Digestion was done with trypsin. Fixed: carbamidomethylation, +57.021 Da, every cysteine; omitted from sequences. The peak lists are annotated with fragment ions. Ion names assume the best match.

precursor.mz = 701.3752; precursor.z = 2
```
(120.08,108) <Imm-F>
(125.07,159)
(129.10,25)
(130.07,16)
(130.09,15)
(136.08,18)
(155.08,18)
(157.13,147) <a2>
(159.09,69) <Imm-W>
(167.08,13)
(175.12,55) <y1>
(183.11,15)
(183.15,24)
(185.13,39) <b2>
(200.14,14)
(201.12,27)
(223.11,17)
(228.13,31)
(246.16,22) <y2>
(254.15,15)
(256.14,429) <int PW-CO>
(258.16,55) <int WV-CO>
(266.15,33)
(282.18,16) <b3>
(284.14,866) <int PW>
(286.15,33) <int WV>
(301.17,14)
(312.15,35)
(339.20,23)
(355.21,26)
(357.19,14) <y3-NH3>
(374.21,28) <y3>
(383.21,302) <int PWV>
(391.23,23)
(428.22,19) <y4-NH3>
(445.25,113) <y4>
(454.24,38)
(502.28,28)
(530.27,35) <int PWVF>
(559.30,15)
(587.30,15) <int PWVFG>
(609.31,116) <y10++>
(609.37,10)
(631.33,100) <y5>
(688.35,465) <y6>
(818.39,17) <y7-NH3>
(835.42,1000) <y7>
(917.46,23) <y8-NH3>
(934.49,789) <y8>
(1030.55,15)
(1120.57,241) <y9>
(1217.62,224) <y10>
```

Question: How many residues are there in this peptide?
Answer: 12 amino acid residues.

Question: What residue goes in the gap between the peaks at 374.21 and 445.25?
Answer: gap=71.04; residue=alanine (A); residue mass=71.04

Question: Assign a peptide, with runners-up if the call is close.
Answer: AIPWVFGWAQAR (high, 99%)

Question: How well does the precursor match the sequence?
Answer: +0.4 ppm, based on a calculated m/z of 701.3749.